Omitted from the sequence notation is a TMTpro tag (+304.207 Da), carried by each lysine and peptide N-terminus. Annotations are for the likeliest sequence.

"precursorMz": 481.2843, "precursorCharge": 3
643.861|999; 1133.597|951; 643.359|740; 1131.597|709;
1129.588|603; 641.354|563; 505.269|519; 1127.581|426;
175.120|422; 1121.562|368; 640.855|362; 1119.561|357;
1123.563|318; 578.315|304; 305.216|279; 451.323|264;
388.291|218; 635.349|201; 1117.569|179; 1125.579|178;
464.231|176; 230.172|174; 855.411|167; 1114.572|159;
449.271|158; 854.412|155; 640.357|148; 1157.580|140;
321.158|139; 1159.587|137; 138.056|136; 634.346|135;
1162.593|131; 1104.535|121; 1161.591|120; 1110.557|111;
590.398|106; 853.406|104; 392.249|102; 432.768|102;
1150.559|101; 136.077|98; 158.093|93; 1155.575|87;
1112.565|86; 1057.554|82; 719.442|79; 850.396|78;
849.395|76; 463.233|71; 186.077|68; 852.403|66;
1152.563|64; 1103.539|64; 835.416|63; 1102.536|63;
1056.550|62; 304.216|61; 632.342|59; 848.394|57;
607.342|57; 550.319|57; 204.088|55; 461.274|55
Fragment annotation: y1 = 451.323, y2^2 = 304.216, y4^2 = 432.768, b1 = 392.249, b2 = 449.271, b3 = 578.315, b5 = 835.416, y2-NH3 = 590.398, y3-NH3 = 719.442, a3 = 550.319, cleaved tag = 305.216
Leading candidate: SGEQERK
Match confidence: fairly confident
Modified residues: only the fixed ones
Theoretical neutral mass: 1440.8182 Da
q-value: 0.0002
From protein: Hepatic and glial cell adhesion molecule (Hepacam, Q640R3)
Position in protein: 301-307
Protein's organism: Mus musculus
Observed mass: 1440.831 Da
Stretches of unproven order: Q4-E5

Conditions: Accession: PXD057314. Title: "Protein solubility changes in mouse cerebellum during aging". The sample under study is from Mus musculus. The sample: run type: fraction series; material: cerebellum; fraction: 54. Protein cleavage by trypsin. For these measurements the instrument was Orbitrap Exploris 480 and fragmentation was done by HCD.